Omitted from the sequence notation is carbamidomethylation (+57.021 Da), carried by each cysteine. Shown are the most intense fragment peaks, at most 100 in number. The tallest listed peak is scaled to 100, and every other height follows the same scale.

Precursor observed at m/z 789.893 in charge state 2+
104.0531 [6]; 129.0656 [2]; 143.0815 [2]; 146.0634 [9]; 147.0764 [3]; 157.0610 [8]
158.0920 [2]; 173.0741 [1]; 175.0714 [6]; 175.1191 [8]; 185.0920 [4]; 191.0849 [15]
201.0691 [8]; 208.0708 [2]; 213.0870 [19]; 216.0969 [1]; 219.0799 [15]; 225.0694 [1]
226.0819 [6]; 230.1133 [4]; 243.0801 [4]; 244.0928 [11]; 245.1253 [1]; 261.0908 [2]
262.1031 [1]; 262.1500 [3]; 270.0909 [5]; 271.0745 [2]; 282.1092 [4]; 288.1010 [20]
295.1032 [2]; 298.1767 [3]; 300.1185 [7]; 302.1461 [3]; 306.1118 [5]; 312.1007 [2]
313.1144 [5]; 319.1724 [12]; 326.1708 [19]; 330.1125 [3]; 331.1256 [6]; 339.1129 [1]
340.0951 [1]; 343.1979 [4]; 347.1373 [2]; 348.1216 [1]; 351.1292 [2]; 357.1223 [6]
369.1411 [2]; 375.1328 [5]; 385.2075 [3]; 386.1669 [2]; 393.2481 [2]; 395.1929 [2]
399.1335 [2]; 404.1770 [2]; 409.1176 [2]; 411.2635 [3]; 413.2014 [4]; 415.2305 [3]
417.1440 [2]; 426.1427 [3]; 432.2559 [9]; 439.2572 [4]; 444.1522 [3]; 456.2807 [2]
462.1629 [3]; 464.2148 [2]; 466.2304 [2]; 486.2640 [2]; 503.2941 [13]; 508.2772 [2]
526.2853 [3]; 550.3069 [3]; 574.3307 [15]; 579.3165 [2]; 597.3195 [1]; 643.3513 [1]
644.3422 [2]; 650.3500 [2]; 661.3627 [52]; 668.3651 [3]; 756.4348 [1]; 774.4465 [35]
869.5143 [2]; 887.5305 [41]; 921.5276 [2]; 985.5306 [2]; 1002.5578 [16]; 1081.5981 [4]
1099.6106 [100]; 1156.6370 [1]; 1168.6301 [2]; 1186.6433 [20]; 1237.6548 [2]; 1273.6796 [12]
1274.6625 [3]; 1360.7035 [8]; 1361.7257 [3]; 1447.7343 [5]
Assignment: MSSSSPDLLSAALGSR
Confidence in the match: 99%
Elemental formula: C64H111N19O25S
Monoisotopic mass: 1577.7719 Da
Matched intensity: 82%
Cleavages seen: 15 of 15
Precursor neutral mass: 1577.771 Da
Order not shown by the fragments: none
Peak labels:
- 104.05: immonium M
- 143.08: internal-AA
- 147.08: internal-SS-CO
- 157.06: internal-SS-H2O
- 158.09: y1-NH3
- 175.07: internal-SS
- 175.12: y1
- 185.09: internal-SP
- 191.08: a2
- 201.07: b2-H2O
- 213.09: internal-PD
- 219.08: b2
- 230.11: internal-SAA
- 244.09: internal-SSS-H2O
- 245.13: y2-NH3
- 262.10: internal-SSS
- 262.15: y2
- 282.11: internal-SPD-H2O
- 288.10: b3-H2O
- 300.12: internal-SPD
- 302.15: y3-NH3
- 306.11: b3
- 319.17: y3
- 326.17: internal-PDL
- 343.20: internal-LSAA
- 375.13: b4-H2O
- 413.20: internal-SPDL
- 415.23: y4-NH3
- 432.26: y4
- 439.26: internal-PDLL
- 462.16: b5-H2O
- 486.26: y5-NH3
- 503.29: y5
- 526.29: internal-PDLLS
- 550.31: y11++
- 574.33: y6
- 643.35: y7-H2O
- 644.34: y7-NH3
- 661.36: y7
- 756.43: y8-H2O
- 774.45: y8
- 869.51: y9-H2O
- 887.53: y9
- 985.53: y10-NH3
- 1002.56: y10
- 1081.60: y11-H2O
- 1099.61: y11
- 1168.63: y12-H2O
- 1186.64: y12
- 1273.68: y13
- 1360.70: y14
- 1447.73: y15

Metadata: Recorded for this sample: run type: standard. Precursor fragmentation: HCD. Source: synthetic peptides.